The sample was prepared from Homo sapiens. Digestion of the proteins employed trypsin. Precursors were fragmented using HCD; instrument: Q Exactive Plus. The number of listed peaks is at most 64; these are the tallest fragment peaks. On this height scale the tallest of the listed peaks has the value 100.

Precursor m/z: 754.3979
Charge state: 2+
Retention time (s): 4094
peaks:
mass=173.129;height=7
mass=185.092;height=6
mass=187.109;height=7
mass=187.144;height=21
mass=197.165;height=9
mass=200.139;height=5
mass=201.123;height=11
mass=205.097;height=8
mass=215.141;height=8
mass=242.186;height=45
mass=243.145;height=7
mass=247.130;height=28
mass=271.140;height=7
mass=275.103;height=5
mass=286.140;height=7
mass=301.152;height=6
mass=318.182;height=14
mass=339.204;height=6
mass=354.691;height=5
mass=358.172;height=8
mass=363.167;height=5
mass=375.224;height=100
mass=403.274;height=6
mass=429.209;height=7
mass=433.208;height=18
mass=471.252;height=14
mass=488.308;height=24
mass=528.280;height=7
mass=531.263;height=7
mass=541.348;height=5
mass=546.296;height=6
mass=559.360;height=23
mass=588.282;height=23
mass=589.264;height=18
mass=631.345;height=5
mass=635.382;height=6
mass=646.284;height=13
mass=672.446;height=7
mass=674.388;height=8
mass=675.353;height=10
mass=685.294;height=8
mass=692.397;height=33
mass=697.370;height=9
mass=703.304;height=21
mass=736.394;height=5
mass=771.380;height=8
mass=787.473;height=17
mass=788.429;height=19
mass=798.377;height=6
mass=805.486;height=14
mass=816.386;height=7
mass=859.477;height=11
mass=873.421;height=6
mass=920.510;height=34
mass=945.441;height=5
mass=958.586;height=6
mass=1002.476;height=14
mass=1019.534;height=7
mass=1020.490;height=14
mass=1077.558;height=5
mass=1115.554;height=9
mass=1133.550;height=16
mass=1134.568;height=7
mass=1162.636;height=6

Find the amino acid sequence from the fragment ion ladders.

With m/z 754.3979 and charge 2+, the precursor has a neutral mass of 1506.781 Da.

y ladder, starting at 19.018 for water plus a proton, read from the C-terminus:
y2 247.130: +228.112 = a gap consistent with D + L/I, or E + V, or M + P
y3 375.224: +128.094 = K
y4 488.308: +113.084 = L/I
y5 635.382: +147.074 = F
y6 692.397: +57.015 = G
y7 805.486: +113.089 = L/I
y8 920.510: +115.024 = D
y(n) 1162.636: +242.126 = a gap consistent with E + L/I, or K + N
Subtract the last y ion from the whole peptide (MH+): 345.15 = an unread stretch

Take a proton (1.007) as the start and read the b series from the N-terminus:
b(n) 275.103: +274.096 = an unread stretch
b(n) 588.282: +313.179 = an unread stretch
b(n) 703.304: +115.022 = D
b(n) 816.386: +113.082 = L/I
b(n) 873.421: +57.035 = G
b(n) 1020.490: +147.069 = F

Between the cleavages of b 275.103 and y 1162.636, by the precursor mass: 71.06 = A

From these steps alone: <gap 274.096>A<gap 242.126>DLGFLK<gap 228.112>. Any L could be I.

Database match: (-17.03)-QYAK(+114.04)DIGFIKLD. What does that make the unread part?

The gap of 274.096 is (-17.03)-QY, calculated 274.095.
The gap of 242.126 is K(+114.04), calculated 242.138.
The gap of 228.112 is LD, calculated 228.111.
The whole peptide comes to 1506.772 Da, against 1506.781 measured.

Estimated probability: 0.99
Interpreted peaks: y3 (375.22), internal-IK (242.19), y8 (920.51), y6 (692.40), y2 (247.13), y4 (488.31), b4 (588.28), b5 (703.30), internal-DIGF (433.21), y7-H2O (787.47), b9 (1133.55), b8-H2O (1002.48), y7 (805.49), internal-IGF (318.18), b8 (1020.49), b9-H2O (1115.55), b5-H2O (685.29), internal-K(+114.04)D (358.17), internal-GF (205.10), y6-H2O (674.39), internal-K(+114.04)DIG (528.28), internal-AK(+114.04)D (429.21), internal-DIG (286.14), b6 (816.39), b6-H2O (798.38), y5 (635.38), b7 (873.42), y9 (1162.64), b2 (275.10), b10++ (631.35)